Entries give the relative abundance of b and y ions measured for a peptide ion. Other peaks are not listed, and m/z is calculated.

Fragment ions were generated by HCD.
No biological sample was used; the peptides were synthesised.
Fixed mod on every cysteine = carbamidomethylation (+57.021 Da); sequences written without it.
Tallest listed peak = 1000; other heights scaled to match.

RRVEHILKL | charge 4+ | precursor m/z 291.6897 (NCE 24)
132.102 / 40 = y1
157.108 / 10 = b2²⁺
226.798 / 230 = b5³⁺
243.686 / 70 = y4²⁺
260.197 / 210 = y2
264.493 / 20 = b6³⁺
271.164 / 380 = b4²⁺
302.187 / 20 = b7³⁺
339.693 / 1000 = b5²⁺
344.886 / 30 = b8³⁺
373.281 / 230 = y3
396.235 / 510 = b6²⁺
452.777 / 400 = b7²⁺
486.365 / 40 = y4
541.320 / 70 = b4
678.379 / 30 = b5

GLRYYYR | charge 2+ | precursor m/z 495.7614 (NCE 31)
171.113 / 310 = b2
175.119 / 990 = y1
327.174 / 10 = b5²⁺
327.214 / 300 = b3
338.182 / 170 = y2
410.709 / 140 = y5²⁺
467.251 / 50 = y6²⁺
490.277 / 150 = b4
501.246 / 420 = y3
653.341 / 570 = b5
664.309 / 1000 = y4
816.404 / 510 = b6
820.410 / 10 = y5

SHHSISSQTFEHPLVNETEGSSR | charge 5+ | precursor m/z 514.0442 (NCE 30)
175.119 / 110 = y1
203.606 / 20 = y4²⁺
225.098 / 190 = b2
262.151 / 60 = y2
281.640 / 30 = b5²⁺
325.156 / 80 = b6²⁺
349.183 / 150 = y3
362.157 / 60 = b3
368.672 / 30 = b7²⁺
406.204 / 1000 = y4
432.702 / 80 = b8²⁺
449.189 / 100 = b4
460.209 / 30 = b12³⁺
483.225 / 30 = b9²⁺
530.255 / 30 = b14³⁺
535.247 / 710 = y5
562.273 / 110 = b5
621.281 / 30 = b11²⁺
636.295 / 170 = y6
649.305 / 60 = b6
689.810 / 100 = b12²⁺
765.337 / 70 = y7
781.372 / 60 = y21³⁺
794.879 / 290 = b14²⁺
844.413 / 300 = b15²⁺
879.380 / 30 = y8
901.434 / 180 = b16²⁺
965.956 / 30 = b17²⁺